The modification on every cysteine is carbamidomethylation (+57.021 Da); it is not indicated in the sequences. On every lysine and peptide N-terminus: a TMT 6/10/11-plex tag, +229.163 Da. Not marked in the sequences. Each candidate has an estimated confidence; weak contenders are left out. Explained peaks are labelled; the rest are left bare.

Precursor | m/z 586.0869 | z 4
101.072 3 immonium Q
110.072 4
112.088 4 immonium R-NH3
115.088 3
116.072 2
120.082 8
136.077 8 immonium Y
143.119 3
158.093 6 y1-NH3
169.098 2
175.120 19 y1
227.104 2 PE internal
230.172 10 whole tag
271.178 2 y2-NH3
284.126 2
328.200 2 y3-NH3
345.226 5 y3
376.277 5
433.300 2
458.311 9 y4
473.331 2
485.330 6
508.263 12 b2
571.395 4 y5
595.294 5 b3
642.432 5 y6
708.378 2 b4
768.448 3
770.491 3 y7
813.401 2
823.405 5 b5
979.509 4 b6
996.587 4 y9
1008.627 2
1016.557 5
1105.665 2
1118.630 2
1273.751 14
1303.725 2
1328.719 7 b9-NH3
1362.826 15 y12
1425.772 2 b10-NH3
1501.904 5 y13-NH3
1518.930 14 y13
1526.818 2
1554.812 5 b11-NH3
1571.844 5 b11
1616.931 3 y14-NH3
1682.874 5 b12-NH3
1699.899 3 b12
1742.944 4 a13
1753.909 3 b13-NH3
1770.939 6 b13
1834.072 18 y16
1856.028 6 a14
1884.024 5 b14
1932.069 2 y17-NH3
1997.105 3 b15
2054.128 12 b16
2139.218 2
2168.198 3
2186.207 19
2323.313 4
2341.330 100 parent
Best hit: YDSLDRPLRPEQAILGLR (prob. 99%)
Modifications: only the fixed ones; Elemental formula: C101[13C]4H174N29[15N]O30; Organism: Cupriavidus necator; Neutral mass: 2340.318 Da

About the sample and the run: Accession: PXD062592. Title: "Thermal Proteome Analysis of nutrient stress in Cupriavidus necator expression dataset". The biological source of the sample is Cupriavidus necator H16. Recorded for this sample: strain: H16; material: cells. For digestion, trypsin was used. Mass spectrometer used: Q Exactive. Peaks come from MaxQuant's processed lists, in which most multiply charged fragments are given as 1+.